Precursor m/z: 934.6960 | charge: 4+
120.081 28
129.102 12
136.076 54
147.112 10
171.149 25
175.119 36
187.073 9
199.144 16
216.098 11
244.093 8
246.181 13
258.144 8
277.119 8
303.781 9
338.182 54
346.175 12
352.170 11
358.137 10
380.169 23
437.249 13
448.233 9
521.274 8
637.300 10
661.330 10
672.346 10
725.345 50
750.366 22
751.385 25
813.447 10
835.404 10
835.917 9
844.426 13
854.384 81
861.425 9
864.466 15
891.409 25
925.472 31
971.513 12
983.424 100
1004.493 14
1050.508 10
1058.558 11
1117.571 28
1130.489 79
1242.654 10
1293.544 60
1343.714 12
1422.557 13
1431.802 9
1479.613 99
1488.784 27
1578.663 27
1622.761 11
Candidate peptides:
1) VVM[+15.9949]EKPLGTSLATSQEINDQVGEYFEEC[+57.0215]QVYR: 99%
PTMs: oxidation on M3 and carbamidomethylation on C28
Molecular formula: C161H251N41O57S2
Calculated mass: 3734.7444 Da
Bonds covered: 18 of 31
Protein's organism: Escherichia coli
Measured neutral mass: 3734.755 Da
Peak labels: imm F 120.08, imm Y 136.08, a2 171.15, y1 175.12, b2 199.14, internal-SQ 216.10, internal-DQ 244.09, internal-EK 258.14, internal-FE 277.12, y2 338.18, b3 346.18, internal-NDQ 358.14, y3 437.25, b10-NH3++ 521.27, y5 725.35, b7 813.45, b16-NH3++ 835.92, b16++ 844.43, y6 854.38, b9 971.51, y7 983.42, b10 1058.56, y8 1130.49, b12 1242.65, y9 1293.54, b13 1343.71, y11 1479.61, y12 1578.66, y28-NH3++ 1622.76

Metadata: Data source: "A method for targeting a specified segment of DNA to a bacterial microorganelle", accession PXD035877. This sample is of Escherichia coli origin. The protease here was trypsin. Fragmentation used: HCD.